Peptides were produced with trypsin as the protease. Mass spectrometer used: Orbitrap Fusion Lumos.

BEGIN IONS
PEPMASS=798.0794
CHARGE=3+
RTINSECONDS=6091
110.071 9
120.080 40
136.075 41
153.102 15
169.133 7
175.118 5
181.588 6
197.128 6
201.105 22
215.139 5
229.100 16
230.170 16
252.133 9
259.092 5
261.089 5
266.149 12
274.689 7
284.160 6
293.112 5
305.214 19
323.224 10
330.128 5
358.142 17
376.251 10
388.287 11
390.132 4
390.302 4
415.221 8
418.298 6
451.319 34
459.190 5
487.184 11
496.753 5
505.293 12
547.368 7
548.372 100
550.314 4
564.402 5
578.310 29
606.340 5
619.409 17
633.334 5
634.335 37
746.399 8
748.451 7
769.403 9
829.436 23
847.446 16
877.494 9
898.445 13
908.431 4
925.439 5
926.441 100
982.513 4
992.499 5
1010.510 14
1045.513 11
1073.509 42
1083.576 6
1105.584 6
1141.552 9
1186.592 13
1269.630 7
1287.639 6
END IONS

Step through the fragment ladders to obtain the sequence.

Precursor m/z 798.0794 at 3+ works out to 2391.216 Da neutral mass.

y ladder as read from the C-terminus, with water plus a proton (19.018) as the base:
y1 451.319: +432.301 = K(+304.21)
y2 548.372: +97.053 = P
y3 619.409: +71.037 = A
y4 748.451: +129.042 = E
y5 877.494: +129.043 = E
y7 1105.584: +228.090 = maybe M + P, or N + N; order not shown
What is left from the last y ion to MH+: 1286.64 = an unassigned stretch

b series, read from the N-terminus, starting from a proton (1.007):
b1 376.251: +375.244 = A with the terminal +304.21
b2 505.293: +129.042 = E
b3 634.335: +129.042 = E
b5 926.441: +292.106 = maybe E + Y; order not shown
b6 1073.509: +147.068 = F
b7 1186.592: +113.083 = L/I
b8 1287.639: +101.047 = T

Combined: [TMTpro]-AEE[292.106 Da]FLT[228.090 Da]EEAPK[TMTpro]. These steps give only the mass of each gap. Leu and Ile weigh the same, so both are written L.

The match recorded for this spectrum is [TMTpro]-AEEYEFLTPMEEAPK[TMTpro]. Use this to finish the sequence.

Gap 292.106 -> YE (292.106)
Gap 228.090 -> PM (228.093)
Whole peptide: calculated 2391.217 Da, measured 2391.216.

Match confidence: firm
Annotation:
- immonium F, 120.08
- immonium Y, 136.08
- internal LT-H2O, 197.13
- internal PM-CO, 201.11
- internal LT, 215.14
- internal PM, 229.10
- internal EE, 259.09
- internal ME, 261.09
- y2++, 274.69
- internal EY, 293.11
- intact tag, 305.21
- internal EEA, 330.13
- internal PME, 358.14
- b1, 376.25
- internal MEE, 390.13
- y1, 451.32
- internal TPME, 459.19
- internal PMEE, 487.18
- b2, 505.29
- y2, 548.37
- a3, 606.34
- y3, 619.41
- b3, 634.34
- y4, 748.45
- y5, 877.49
- a5, 898.45
- b5-H2O, 908.43
- b5, 926.44
- a6, 1045.51
- b6, 1073.51
- y7, 1105.58
- b7, 1186.59
- b8-H2O, 1269.63
- b8, 1287.64